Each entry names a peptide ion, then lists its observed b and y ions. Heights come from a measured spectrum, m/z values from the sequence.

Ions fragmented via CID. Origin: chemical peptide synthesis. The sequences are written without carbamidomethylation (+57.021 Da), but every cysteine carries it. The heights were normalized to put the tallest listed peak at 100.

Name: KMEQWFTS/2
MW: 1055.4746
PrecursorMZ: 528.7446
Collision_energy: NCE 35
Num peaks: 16
207.10 28 y2
259.13 3 b4++
260.14 3 b2
352.17 1 b5++
354.17 19 y3
389.19 13 b3
425.70 6 b6++
476.22 100 b7++
517.24 38 b4
540.25 16 y4
668.30 11 y5
703.32 39 b5
797.35 5 y6
850.39 86 b6
928.39 3 y7
951.44 51 b7

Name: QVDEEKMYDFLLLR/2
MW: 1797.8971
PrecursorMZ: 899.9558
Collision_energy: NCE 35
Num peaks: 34
288.20 6 y2
343.16 2 b3
401.29 11 y3
470.27 1 y7++
472.20 2 b4
512.23 1 b8++
514.37 8 y4
569.74 1 b9++
599.84 8 y9++
601.25 5 b5
643.27 1 b10++
661.44 100 y5
664.36 14 y10++
699.82 1 b11++
728.88 9 y11++
729.34 9 b6
756.36 1 b12++
776.47 23 y6
786.39 15 y12++
812.90 2 b13++
835.93 5 y13++
860.38 5 b7
939.53 41 y7
1023.45 12 b8
1070.57 41 y8
1138.47 27 b9
1198.67 24 y9
1285.54 3 b10
1327.71 8 y10
1398.62 3 b11
1456.75 4 y11
1511.71 2 b12
1571.78 5 y12
1624.79 3 b13

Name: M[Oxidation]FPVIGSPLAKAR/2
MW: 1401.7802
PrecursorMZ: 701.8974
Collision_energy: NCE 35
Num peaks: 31
246.16 2 y2
295.11 11 b2
328.22 2 y6++
371.73 1 y7++
374.25 2 y3
392.16 1 b3
400.24 1 y8++
445.29 2 y4
456.78 7 y9++
491.23 9 b4
506.32 2 y10++
554.85 100 y11++
558.37 1 y5
579.32 1 b11++
604.32 11 b5
614.84 1 b12++
628.38 4 y12++
655.42 12 y6
661.34 5 b6
742.46 7 y7
748.37 2 b7
799.48 44 y8
845.42 1 b8
912.56 18 y9
958.51 1 b9
1011.63 4 y10
1029.54 2 b10
1108.68 27 y11
1157.64 1 b11
1228.68 1 b12
1255.75 1 y12

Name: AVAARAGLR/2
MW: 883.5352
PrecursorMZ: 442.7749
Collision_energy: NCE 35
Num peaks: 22
171.11 47 b2
175.12 82 y1
235.15 1 b5++
242.15 24 b3
286.68 6 y5++
288.20 6 y2
299.18 3 b7++
313.19 12 b4
322.20 15 y6++
345.22 25 y3
355.72 3 b8++
357.72 34 y7++
407.26 20 y8++
416.26 78 y4
469.29 27 b5
540.33 14 b6
572.36 5 y5
597.35 11 b7
643.40 6 y6
710.43 100 b8
714.44 11 y7
813.51 1 y8

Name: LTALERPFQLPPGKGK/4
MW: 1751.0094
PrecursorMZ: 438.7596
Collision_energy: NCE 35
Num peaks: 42
130.42 1 y4+++
147.11 1 y1
195.12 1 y6+++
195.13 1 y4++
204.13 1 y2
215.14 11 b2
275.50 1 y8+++
286.18 1 b3
292.18 16 y6++
324.53 1 y9+++
332.23 1 y3
342.71 1 b6++
348.72 1 y7++
356.88 1 y10+++
389.25 1 y4
391.23 1 b7++
399.26 1 b4
408.91 3 y11+++
451.93 7 y12+++
464.77 3 b8++
486.29 14 y9++
486.30 14 y5
489.62 19 y13+++
513.30 100 y14+++
528.80 13 b9++
534.81 3 y10++
535.98 5 b15+++
546.98 34 y15+++
583.36 20 y6
585.34 10 b10++
612.86 1 y11++
633.86 1 b11++
677.39 5 y12++
682.39 1 b12++
684.40 1 b6
696.44 2 y7
733.93 5 y13++
781.46 1 b7
824.50 1 y8
928.53 1 b8
1056.58 1 b9
1068.62 1 y10

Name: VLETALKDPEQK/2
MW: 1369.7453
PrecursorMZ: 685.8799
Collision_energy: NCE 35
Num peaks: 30
213.16 1 b2
275.17 7 y2
342.20 1 b3
372.70 1 y6++
404.21 1 y3
429.24 1 y7++
435.75 1 b8++
443.25 1 b4
464.76 1 y8++
484.28 2 b9++
501.27 95 y4
514.29 4 b5
515.28 6 y9++
548.80 1 b10++
579.80 7 y10++
612.83 1 b11++
616.29 9 y5
627.37 6 b6
636.35 3 y11++
744.39 9 y6
755.47 3 b7
857.47 10 y7
870.49 100 b8
928.51 4 y8
967.55 1 b9
1029.56 5 y9
1096.59 10 b10
1158.60 3 y10
1224.65 3 b11
1271.68 1 y11